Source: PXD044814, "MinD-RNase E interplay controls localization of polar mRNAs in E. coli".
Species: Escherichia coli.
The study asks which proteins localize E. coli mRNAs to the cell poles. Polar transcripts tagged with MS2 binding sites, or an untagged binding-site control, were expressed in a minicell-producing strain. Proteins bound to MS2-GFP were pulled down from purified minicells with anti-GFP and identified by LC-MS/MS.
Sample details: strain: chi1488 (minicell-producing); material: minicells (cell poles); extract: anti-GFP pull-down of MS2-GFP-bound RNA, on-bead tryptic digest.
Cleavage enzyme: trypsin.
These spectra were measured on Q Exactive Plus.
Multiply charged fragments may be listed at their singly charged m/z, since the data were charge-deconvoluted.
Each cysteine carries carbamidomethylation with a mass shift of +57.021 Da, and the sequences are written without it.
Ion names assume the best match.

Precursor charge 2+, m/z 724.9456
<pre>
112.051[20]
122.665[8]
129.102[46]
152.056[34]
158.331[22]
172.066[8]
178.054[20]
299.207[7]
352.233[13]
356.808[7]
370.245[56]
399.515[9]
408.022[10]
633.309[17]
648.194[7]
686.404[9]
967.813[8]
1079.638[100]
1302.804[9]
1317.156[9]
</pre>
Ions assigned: 129.102 -> y1-H2O | 299.207 -> b3 | 352.233 -> b4-H2O | 370.245 -> b4 | 1079.638 -> y11
Putative peptide: VAKAPVVVPAGVDVK (weak, 60%)
Precursor neutral mass: 1447.877 Da